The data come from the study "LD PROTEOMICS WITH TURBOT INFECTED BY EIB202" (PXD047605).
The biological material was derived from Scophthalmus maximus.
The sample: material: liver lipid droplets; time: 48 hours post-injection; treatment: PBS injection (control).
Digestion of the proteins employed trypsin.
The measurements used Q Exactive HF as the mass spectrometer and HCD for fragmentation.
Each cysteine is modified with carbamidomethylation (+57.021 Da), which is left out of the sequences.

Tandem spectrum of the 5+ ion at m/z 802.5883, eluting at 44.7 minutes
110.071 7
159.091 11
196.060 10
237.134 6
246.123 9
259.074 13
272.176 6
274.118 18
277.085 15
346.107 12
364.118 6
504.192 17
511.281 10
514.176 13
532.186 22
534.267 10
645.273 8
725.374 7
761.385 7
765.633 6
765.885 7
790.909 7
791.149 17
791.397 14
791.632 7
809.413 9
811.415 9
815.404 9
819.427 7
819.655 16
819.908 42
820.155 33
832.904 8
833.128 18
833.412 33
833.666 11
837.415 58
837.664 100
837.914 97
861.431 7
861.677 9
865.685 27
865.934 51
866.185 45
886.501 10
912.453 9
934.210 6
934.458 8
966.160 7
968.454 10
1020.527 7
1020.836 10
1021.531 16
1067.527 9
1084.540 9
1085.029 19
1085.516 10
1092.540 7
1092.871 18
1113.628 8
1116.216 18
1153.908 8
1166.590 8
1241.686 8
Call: EM(ox)SWIADTYANTIAHTDINAHACVTGKPISQGGIHGR, probability 90%
Modifications: oxidation on M2 | Formula: C171H266N52O56S2 | Theoretical neutral mass: 4007.9007 Da | Error: +1.1 ppm | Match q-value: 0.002 | Precursor neutral mass: 4007.905 Da | Order not fixed by the main ion series: E1-M2, D7-T8, A10-A14, H15-H21, A22-K27, P28-I29, S30-R37
Annotation: [(110.071, "Imm-H"), (159.091, "Imm-W"), (259.074, "b2-H2O"), (277.085, "b2"), (346.107, "b3-H2O"), (364.118, "b3"), (511.281, "y10^2"), (532.186, "b4-H2O"), (645.273, "b5-H2O"), (809.413, "y23^3"), (811.415, "y8"), (819.427, "y16^2"), (966.160, "y28^3"), (1020.527, "y29^3"), (1092.540, "y31^3"), (1092.871, "y31^3 M+1"), (1116.216, "y32^3"), (1153.908, "y33^3")]